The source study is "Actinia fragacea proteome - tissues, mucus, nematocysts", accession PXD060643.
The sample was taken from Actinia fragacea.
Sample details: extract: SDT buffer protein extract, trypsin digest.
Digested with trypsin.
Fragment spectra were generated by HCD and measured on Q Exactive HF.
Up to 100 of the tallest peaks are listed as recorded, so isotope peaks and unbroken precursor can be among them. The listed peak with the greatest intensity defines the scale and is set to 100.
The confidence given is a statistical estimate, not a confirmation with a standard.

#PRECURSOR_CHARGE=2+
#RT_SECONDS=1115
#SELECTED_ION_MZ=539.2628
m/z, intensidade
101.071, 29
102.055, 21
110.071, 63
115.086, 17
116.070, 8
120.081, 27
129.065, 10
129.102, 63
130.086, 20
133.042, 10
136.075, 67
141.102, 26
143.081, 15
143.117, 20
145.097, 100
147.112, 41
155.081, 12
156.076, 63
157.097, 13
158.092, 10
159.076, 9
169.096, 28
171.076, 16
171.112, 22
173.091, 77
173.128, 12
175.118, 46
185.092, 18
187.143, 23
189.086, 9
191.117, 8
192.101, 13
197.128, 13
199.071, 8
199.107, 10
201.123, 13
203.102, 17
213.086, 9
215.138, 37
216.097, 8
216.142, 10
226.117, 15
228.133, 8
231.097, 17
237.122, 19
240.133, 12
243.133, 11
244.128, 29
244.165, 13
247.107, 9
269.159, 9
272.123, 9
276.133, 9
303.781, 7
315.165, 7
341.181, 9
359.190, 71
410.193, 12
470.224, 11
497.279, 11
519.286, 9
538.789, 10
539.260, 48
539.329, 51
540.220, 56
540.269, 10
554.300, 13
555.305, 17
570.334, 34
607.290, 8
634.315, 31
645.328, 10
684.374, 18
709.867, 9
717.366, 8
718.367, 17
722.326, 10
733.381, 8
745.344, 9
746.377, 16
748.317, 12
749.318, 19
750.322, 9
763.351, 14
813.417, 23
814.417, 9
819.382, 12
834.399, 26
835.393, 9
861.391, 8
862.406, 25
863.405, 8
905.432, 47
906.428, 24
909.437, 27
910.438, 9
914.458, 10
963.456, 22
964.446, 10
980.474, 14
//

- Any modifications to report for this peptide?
  No, there is none to report.

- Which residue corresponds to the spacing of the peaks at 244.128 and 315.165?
  Gap: 71.037 | Match: alanine (A) | Residue mass: 71.037

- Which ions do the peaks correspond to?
  y1 +K at 147.11, y3 +PD at 359.19, y5 +FQ at 634.32, y6 +E at 763.35, y7 +A at 834.40, y8 +A at 905.43, b2 +TA at 173.09, b3 +A at 244.13, b4 +A at 315.17, y1-18 at 129.10, y1-17 at 130.09, y3-18 at 341.18, y4-17 at 470.22, y6-18 at 745.34, b2-18 at 155.08, b3-18 at 226.12, a2 at 145.10, parent^2 at 539.26, internal AAE at 272.12, imm(Q) at 101.07, imm(E) at 102.06, imm(F) at 120.08, y8 M+1 at 906.43

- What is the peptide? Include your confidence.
  TAAAEFQPDK
Estimated confidence: 0.99

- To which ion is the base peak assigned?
  m/z 145.097 is assigned as a2, that is, the first 2 residues (TA), charge 1+, minus CO.

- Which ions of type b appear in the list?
  b2, b3 and b4.

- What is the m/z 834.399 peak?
  Peak at m/z 834.399, assigned y7: the last 7 residues (AEFQPDK), charge 1+.